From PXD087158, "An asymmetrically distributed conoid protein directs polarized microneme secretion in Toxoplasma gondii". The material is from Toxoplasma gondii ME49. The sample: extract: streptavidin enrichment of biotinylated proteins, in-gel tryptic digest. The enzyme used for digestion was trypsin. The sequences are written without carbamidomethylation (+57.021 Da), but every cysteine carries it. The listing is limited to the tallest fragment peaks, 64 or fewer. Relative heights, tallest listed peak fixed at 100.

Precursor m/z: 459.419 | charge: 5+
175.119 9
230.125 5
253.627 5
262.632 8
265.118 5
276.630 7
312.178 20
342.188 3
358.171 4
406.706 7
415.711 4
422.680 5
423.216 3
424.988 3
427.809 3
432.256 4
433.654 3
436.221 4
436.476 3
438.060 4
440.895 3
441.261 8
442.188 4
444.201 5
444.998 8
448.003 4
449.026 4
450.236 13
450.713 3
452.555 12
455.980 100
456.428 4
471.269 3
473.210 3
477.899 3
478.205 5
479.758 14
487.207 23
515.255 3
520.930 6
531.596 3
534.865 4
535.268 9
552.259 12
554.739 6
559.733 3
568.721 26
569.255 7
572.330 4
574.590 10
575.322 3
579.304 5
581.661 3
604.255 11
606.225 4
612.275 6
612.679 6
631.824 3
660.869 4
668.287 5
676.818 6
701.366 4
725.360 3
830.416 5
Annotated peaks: {"b7^2": 487.207, "y2": 312.178, "y7^2": 479.758, "b4": 552.259, "b9^2": 604.255, "b13^3": 574.590, "y8-17^2": 535.268, "y1": 175.119, "b4^2": 276.630, "y6-18^2": 406.706, "b14^3": 612.275, "b6^2": 422.680, "y6": 830.416, "b7-18^2": 478.205, "y9^2": 579.304, "y3^2": 230.125, "b10^2": 668.287, "y5": 701.366, "y4": 572.330, "y6^2": 415.711, "y10^3": 440.895, "b8-18^2": 559.733, "y11^2": 725.360, "y5-18^2": 342.188}
Top hit: EREHYEEYAQKEELFHR (prob. 0.99)
PTMs: none; Calculated mass: 2292.0560 Da; Matched intensity: 37%; Bonds covered: 12 of 16; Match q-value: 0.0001; Protein match: Splicing factor Cactin (TGME49_244380, S8GPP8); Position in protein: 144-160; Organism: Toxoplasma gondii; Precursor neutral mass: 2292.059 Da; Residues the ladder does not order: E1-H4, Y5-E6